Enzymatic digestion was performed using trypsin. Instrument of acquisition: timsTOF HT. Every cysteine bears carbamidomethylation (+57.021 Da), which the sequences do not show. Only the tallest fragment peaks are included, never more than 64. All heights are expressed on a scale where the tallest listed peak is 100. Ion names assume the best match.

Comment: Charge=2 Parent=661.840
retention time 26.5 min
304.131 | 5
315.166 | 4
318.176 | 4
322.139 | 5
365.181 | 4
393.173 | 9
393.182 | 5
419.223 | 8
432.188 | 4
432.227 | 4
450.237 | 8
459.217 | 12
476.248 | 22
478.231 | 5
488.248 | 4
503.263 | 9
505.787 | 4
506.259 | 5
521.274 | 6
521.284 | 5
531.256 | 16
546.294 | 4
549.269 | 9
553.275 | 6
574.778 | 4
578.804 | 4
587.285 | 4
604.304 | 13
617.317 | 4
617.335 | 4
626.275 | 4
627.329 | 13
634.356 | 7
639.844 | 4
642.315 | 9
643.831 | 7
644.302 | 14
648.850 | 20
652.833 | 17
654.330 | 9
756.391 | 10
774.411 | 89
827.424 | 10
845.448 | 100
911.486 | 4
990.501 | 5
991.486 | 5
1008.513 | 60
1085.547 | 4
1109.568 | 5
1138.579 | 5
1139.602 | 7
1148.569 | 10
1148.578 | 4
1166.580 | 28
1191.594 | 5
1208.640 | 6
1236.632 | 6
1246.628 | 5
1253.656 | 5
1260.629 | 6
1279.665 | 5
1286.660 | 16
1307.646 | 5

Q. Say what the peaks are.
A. y(3) +NGK = 318.18, y(4) +T = 419.22, y(5) +G = 476.25, y(6) +Q = 604.30, y(8) +IG = 774.41, y(9) +A = 845.45, y(10) +Y = 1008.51, y(11) +T = 1109.57, y(12) +G = 1166.58, b(4) = 315.17, b(5) +Y = 478.23, b(6) +A = 549.27, y(5)-NH3 = 459.22, y(6)-NH3 = 587.29, y(7)-NH3 = 644.30, y(8)-H2O = 756.39, y(9)-H2O = 827.42, y(10)-H2O = 990.50, y(10)-NH3 = 991.49, y(12)-H2O = 1148.57, b(6)-H2O = 531.26, a(5) = 450.24, a(6) = 521.27, precursor-H2O 2+ = 652.83, internal GTY-H2O = 304.13, internal GTY = 322.14

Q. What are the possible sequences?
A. GVGTYAIGQGTNGK (confident, 99%)

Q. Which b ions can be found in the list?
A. b4, b5 and b6.

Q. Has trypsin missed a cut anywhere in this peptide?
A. It has none.

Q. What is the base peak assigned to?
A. The ion y(9) gives the peak at m/z 845.448; it corresponds to the last 9 residues (AIGQGTNGK), charge 1+.

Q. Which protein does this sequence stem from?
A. T9SS C-terminal target domain-containing protein (D1631_12965, A0A3M7TKP2), residues 609 to 622 (shared; other genes: 1).